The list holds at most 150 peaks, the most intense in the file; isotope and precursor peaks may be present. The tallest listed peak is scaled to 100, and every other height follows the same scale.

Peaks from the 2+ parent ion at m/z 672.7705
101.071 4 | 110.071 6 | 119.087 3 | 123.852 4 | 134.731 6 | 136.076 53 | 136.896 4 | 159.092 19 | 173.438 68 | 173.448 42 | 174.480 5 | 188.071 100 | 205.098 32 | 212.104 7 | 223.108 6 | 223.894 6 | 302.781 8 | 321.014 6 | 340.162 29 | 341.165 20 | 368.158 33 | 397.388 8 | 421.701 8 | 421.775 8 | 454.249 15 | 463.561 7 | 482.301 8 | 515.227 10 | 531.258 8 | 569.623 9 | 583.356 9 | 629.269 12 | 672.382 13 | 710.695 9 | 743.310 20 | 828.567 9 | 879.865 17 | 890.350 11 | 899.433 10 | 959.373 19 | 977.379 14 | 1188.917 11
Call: TEHFNNM(+15.99)SYW
Estimated probability: 99%
Molecular formula: C60H77N15O19S
Calculated mass: 1343.5241 Da
Explained intensity: 37%
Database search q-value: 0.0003
Source protein: Rap guanine nucleotide exchange factor 1 (RAPGEF1, Q13905)
Position in protein: 883-892
Taxon: Homo sapiens
Marked peaks: 205.098 is y1 | 368.158 is b3 | 515.227 is b4 | 629.269 is b5 | 743.310 is b6 | 890.350 is b7 | 977.379 is b8 | 959.373 is b8-H2O | 340.162 is a3 | 110.071 is imm(H) | 136.076 is imm(Y) | 159.092 is imm(W)

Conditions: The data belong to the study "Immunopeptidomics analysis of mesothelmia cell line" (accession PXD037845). The biological material was derived from Homo sapiens. Which protease was used? None; the peptides were measured undigested. Instrument: Orbitrap Fusion.